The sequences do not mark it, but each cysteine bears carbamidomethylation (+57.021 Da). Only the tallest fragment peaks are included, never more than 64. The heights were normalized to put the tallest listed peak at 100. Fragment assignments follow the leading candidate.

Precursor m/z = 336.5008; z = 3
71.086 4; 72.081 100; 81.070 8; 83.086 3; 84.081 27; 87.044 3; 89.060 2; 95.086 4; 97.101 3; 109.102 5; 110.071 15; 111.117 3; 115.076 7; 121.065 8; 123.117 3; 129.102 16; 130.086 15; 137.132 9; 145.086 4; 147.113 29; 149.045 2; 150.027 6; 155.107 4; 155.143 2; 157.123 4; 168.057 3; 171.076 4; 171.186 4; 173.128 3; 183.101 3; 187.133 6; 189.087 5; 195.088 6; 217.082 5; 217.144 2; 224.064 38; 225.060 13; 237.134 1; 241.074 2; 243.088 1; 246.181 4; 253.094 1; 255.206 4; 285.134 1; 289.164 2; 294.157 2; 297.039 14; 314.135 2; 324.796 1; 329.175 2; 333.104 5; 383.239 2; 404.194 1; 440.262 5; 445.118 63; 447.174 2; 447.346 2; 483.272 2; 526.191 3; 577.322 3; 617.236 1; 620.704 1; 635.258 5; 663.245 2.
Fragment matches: 72.081 [Imm-V], 84.081 [Imm-K-NH3], 110.071 [Imm-H], 129.102 [y1-H2O], 130.086 [y1-NH3], 147.113 [y1], 173.128 [a2], 246.181 [y2], 289.164 [y5^2+], 294.157 [int(GHV)], 383.239 [y3], 404.194 [y7^2+], 440.262 [y4], 447.174 [int(DHGH)], 577.322 [y5]
Best candidate: VTDDHGHVK (99%)
Modifications: none
Explained intensity: 44%
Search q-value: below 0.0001
Neutral mass: 1006.481 Da
Order taken from the database: V1-T2

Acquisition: Biological source: Schistosoma mansoni. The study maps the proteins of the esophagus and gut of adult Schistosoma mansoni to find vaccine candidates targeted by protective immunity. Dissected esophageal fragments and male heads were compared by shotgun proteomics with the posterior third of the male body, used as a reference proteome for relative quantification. Experimental condition: material: male head; time: adult, 45 days after mouse infection; sex: male. Enzyme used for proteolysis: trypsin.